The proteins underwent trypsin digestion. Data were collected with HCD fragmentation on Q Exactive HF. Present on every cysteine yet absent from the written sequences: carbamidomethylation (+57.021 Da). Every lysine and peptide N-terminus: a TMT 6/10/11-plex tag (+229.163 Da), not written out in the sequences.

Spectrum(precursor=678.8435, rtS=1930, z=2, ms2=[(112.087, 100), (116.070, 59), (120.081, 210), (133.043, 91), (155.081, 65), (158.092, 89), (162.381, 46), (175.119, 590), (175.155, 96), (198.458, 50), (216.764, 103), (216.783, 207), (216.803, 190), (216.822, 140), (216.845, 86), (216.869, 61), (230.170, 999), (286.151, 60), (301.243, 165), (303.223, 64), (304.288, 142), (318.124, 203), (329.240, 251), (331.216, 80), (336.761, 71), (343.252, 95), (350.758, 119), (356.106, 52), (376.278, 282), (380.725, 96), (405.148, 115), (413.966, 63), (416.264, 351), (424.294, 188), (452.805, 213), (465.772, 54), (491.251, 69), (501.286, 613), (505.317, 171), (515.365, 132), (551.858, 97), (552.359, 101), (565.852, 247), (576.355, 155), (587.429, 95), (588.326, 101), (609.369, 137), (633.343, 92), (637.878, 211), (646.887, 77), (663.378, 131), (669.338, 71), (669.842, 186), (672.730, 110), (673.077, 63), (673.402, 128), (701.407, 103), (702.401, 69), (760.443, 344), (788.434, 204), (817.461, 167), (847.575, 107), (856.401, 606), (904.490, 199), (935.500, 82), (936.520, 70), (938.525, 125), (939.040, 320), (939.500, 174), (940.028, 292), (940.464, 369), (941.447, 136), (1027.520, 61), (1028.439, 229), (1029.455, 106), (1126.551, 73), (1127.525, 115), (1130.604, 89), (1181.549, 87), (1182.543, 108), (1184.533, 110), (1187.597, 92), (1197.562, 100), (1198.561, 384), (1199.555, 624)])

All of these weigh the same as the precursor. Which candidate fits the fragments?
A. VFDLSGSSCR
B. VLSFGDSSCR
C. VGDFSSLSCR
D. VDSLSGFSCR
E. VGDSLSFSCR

(E)
Count the b and y ions that match: 5 for A, 5 for B, 7 for C, 6 for D and 10 for E.

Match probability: 0.99
Labelled peaks: 112.087 = immonium R-NH3, 120.081 = immonium F, 133.043 = immonium C(cam), 158.092 = y1-NH3, 175.119 = y1, 230.170 = whole tag, 301.243 = a1, 318.124 = y2-NH3, 329.240 = b1, 405.148 = y3-NH3, 501.286 = b3, 588.326 = b4, 669.842 = precursor-H2O²⁺, 701.407 = b5, 760.443 = a6, 788.434 = b6, 856.401 = y7, 935.500 = b7, 1028.439 = y9, 1182.543 = b9